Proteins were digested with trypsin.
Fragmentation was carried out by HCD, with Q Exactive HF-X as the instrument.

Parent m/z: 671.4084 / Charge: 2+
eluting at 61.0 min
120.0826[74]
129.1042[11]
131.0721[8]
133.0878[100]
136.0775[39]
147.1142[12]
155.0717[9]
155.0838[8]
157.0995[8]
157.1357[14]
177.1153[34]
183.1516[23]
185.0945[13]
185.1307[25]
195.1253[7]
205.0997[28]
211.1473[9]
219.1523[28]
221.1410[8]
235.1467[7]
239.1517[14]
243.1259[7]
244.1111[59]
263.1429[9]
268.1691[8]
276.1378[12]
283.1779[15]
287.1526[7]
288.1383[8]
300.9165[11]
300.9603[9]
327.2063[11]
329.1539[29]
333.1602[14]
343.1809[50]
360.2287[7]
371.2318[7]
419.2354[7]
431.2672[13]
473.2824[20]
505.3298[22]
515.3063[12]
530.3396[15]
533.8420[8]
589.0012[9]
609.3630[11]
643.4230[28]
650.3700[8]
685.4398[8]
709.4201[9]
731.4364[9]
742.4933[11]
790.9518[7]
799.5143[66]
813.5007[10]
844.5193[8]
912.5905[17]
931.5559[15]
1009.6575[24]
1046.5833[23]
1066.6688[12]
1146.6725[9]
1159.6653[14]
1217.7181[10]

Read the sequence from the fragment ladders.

The 2+ precursor at m/z 671.4084 corresponds to a neutral mass of 1340.802 Da.

y series (read from the C-terminus; start 19.018, water plus a proton):
y1 147.1142: +128.0964 = K
y(n) 360.2287: +213.1145 = perhaps G + R, or N + V (order unknown)
y(n) 431.2672: +71.0385 = A
y(n) 530.3396: +99.0724 = V
y(n) 643.4230: +113.0834 = L/I
y(n) 742.4933: +99.0703 = V
y(n) 799.5143: +57.0210 = G
y(n) 1009.6575: +210.1432 = perhaps L/I + P (order unknown)
y(n) 1066.6688: +57.0113 = G
How far from the last y ion to MH+? 275.14 = perhaps F + Q, or K + M(+15.99) (order unknown)

In the b series, reading runs from the N-terminus and begins at a proton (1.007):
b2 205.0997: +204.0924 = perhaps F + G (order unknown)
b3 276.1378: +71.0381 = A
b4 333.1602: +57.0224 = G

Together the steps give {204.0924}AG{210.1432}GVLVA{213.1145}K, with each open stretch written as its mass. L stands for leucine or isoleucine, which have the same mass.

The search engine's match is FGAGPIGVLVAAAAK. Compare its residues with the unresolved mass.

204.0924 = FG (calculated 204.090)
210.1432 = PI (calculated 210.137)
213.1145 = AAA (calculated 213.111)
Its calculated mass is 1340.782 Da, and the precursor gives 1340.802.

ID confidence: confident, 99%
Annotation: imm(F) = 120.0826; y1-H2O = 129.1042; y1 = 147.1142; b2 = 205.0997; internal-GPI = 268.1691; b3 = 276.1378; b4 = 333.1602; y4 = 360.2287; y5 = 431.2672; y11²⁺ = 505.3298; y6 = 530.3396; y12²⁺ = 533.8420; y7 = 643.4230; y8 = 742.4933; y9 = 799.5143; y11 = 1009.6575; y12 = 1066.6688